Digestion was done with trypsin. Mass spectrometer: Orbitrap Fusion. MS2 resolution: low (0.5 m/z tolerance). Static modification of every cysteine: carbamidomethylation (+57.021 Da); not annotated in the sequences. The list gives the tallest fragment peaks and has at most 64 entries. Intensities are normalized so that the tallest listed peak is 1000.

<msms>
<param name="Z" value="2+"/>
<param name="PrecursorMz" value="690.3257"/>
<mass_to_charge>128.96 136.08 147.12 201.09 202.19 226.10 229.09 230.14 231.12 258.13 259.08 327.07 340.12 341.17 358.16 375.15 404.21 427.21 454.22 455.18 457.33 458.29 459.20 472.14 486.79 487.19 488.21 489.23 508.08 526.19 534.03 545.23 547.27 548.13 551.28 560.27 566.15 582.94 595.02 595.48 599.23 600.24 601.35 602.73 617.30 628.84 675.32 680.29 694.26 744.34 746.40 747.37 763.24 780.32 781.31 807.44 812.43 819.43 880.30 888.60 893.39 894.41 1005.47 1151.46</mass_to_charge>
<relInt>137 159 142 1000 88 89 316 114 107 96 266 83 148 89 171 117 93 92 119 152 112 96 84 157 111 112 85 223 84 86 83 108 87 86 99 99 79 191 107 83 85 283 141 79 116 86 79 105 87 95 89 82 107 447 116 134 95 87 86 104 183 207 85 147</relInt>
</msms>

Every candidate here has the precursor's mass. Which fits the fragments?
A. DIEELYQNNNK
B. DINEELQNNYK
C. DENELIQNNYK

A. Per candidate, the matched b and y ions number 13 for A, 6 for B and 3 for C.

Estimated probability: 99%
Explained peaks:
136.08	immonium Y
147.12	y1
201.09	a2
229.09	b2
340.12	b3-18
358.16	b3
375.15	y3
472.14	y4-17
487.19	b4
489.23	y4
600.24	b5
601.35	b5 13C
617.30	y5
763.24	b6
780.32	y6
781.31	y6 13C
893.39	y7
1005.47	b8 or y8-17
1151.46	y9